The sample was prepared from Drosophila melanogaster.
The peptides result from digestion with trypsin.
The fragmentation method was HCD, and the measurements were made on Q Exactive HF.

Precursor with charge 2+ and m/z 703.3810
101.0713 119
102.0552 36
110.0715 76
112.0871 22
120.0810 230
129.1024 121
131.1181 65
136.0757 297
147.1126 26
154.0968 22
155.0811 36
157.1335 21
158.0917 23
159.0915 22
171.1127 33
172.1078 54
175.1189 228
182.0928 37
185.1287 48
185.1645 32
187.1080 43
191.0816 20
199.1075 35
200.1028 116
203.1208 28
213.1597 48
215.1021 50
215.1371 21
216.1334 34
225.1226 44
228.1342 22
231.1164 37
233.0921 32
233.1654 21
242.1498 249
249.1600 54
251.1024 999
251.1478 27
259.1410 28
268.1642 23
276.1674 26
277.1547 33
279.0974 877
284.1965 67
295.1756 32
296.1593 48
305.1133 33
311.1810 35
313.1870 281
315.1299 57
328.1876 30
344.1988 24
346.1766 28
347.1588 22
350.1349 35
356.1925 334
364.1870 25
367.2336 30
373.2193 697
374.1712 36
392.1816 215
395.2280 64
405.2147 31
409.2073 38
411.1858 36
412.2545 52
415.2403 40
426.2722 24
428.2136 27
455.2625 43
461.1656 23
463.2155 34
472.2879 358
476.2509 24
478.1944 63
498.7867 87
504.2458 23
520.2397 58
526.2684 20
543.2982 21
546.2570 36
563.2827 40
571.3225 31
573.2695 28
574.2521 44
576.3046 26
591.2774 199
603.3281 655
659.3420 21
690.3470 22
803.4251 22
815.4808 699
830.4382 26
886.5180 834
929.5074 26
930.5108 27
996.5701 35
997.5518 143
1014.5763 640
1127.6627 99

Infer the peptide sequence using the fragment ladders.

Precursor m/z = 703.3810, charge = 2+, neutral mass = 1404.747 Da.

Start at 19.018 (water plus a proton) and follow the y series from the C-terminus:
y1 175.1189: +156.1011 = R
y2 276.1674: +101.0485 = T
y3 373.2193: +97.0519 = P
y4 472.2879: +99.0686 = V
y5 603.3281: +131.0402 = M
y7 815.4808: +212.1527 = a gap that may be L/I + V (this step gives no order)
y8 886.5180: +71.0372 = A
y9 1014.5763: +128.0583 = Q
y10 1127.6627: +113.0864 = L/I
Remaining mass between the last y ion and MH+: 278.09 = a gap that may be D + Y, or F + M, or M + M(+15.99) (this step gives no order)

Reading from the N-terminal end, the b series starts at a proton (1.007):
b2 279.0974: +278.0901 = a gap that may be D + Y, or F + M, or M + M(+15.99) (this step gives no order)
b3 392.1816: +113.0842 = L/I
b4 520.2397: +128.0581 = Q
b5 591.2774: +71.0377 = A
b7 803.4251: +212.1477 = a gap that may be L/I + V (this step gives no order)

Combined: {278.0901}LQA{212.1477}MVPTR. These steps give only the mass of each gap. Each L may be isoleucine.

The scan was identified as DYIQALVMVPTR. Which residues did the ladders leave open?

DY accounts for the 278.0901 gap (calc. 278.090).
LV accounts for the 212.1477 gap (calc. 212.152).
The whole peptide comes to 1404.744 Da, against 1404.747 measured.

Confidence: almost certain
Identified fragments: {"y1+": 175.1189, "y2+": 276.1674, "y3+": 373.2193, "y4+": 472.2879, "y5+": 603.3281, "y7+": 815.4808, "y8+": 886.5180, "y9+": 1014.5763, "y10+": 1127.6627, "b2+": 279.0974, "b3+": 392.1816, "b4+": 520.2397, "b5+": 591.2774, "b7+": 803.4251, "y1-NH3+": 158.0917, "y2-NH3+": 259.1410, "y3-NH3+": 356.1925, "y4-NH3+": 455.2625, "y9-H2O+": 996.5701, "y9-NH3+": 997.5518, "y9-H2O++": 498.7867, "b3-H2O+": 374.1712, "b5-H2O+": 573.2695, "b5-NH3+": 574.2521, "a2+": 251.1024, "a3+": 364.1870, "a5+": 563.2827, "int(AL-CO)": 157.1335, "int(PT-CO)": 171.1127, "int(QA-CO)": 172.1078, "int(AL)": 185.1287, "int(LV-CO)": 185.1645, "int(PT)": 199.1075, "int(QA)": 200.1028, "int(VM-CO)": 203.1208, "int(LV)": 213.1597, "int(VM)": 231.1164, "int(IQ)": 242.1498, "int(YI-CO)": 249.1600, "int(YI)": 277.1547, "int(ALV)": 284.1965, "int(IQA)": 313.1870, "int(LVM)": 344.1988, "int(YIQ)": 405.2147, "int(QALV)": 412.2545, "int(ALVM)": 415.2403, "int(IQAL)": 426.2722, "int(YIQA)": 476.2509, "imm(Q)": 101.0713, "imm(R-NH3)": 112.0871, "imm(Y)": 136.0757}